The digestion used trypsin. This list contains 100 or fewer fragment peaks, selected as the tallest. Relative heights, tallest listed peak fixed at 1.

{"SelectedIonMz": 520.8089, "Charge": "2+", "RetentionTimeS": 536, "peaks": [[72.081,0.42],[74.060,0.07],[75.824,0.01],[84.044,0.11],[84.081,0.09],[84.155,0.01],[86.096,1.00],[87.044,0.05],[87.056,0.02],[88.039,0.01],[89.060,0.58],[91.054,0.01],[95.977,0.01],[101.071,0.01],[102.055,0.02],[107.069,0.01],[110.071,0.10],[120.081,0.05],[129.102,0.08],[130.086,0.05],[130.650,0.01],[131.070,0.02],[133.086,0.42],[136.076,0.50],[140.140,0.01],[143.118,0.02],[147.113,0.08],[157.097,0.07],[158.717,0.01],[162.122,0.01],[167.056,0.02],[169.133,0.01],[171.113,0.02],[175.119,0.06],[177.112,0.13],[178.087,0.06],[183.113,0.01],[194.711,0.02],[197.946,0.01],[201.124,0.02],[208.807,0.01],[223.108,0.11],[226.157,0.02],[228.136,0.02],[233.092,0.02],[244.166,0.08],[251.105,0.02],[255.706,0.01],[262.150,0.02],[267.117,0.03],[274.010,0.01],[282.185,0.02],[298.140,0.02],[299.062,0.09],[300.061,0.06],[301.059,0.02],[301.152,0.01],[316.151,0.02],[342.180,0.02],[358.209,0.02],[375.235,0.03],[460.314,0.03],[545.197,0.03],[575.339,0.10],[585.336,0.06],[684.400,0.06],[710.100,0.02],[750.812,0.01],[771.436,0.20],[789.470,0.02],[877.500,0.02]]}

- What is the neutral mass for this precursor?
  By the relation M = (m/z − 1.00728) × 2, M is 1039.603 Da.

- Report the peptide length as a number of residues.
  Length: 10 residues.

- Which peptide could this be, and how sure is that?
  VGISVNLNPK (confidence 0.99)

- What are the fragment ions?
  72.08 immonium V
84.08 immonium K-NH3
86.10 immonium L/I
87.06 immonium N
129.10 a2+
130.09 y1-NH3+
147.11 y1+
157.10 b2+
226.16 y2-H2O+
244.17 y2+
301.15 SVN internal
342.18 NLN internal
358.21 y3+
585.34 y5+
684.40 y6+
771.44 y7+

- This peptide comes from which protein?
  Flagellar hook protein FlgE (HGK51_04410, A0ABD7CCG7, Helicobacter pylori), residues 193 to 202 (other genes whose proteins hold it: 10).

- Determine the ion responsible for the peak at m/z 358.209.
  The peak at m/z 358.209 belongs to y3+, i.e. the last 3 residues (NPK), charge 1+.